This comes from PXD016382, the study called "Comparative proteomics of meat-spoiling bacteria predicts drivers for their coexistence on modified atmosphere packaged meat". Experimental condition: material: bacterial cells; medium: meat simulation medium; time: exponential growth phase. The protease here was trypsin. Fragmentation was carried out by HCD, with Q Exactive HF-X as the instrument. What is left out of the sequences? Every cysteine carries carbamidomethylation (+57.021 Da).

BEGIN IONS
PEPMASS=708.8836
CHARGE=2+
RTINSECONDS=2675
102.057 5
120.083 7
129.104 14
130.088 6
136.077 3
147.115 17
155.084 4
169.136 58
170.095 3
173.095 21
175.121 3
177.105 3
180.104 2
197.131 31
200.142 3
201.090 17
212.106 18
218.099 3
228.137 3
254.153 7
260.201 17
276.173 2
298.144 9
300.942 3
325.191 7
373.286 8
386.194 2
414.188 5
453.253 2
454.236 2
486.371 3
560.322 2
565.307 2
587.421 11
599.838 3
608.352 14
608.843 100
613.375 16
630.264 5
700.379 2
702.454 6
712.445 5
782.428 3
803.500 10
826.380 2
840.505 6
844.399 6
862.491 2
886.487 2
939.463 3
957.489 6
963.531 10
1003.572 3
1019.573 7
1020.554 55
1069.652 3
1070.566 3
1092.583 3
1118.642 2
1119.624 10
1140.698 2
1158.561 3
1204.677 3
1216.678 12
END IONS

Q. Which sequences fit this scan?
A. AEPVGCTN(deam)TIILK
Estimated confidence: firm

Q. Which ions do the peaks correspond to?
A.
608.843	y11^2
169.136	internal-PV-CO
1020.554	y9
197.131	internal-PV
173.095	a2
201.090	b2
260.201	y2
147.115	y1
129.104	y1-H2O
1216.678	y11
587.421	y5
1119.624	y10
963.531	y8
803.500	y7
298.144	b3
373.286	y3
254.153	internal-PVG
702.454	y6
130.088	y1-NH3
630.264	internal-PVGCTN(deam)
102.057	imm. E
414.188	internal-PVGC
599.838	y11-H2O^2
486.371	y4
454.236	b5

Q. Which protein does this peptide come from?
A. Probable manganese-dependent inorganic pyrophosphatase (ppaC, A0AAW8RHB5, Carnobacterium divergens), residues 113 to 125 (not unique: other genes encoding it, 1).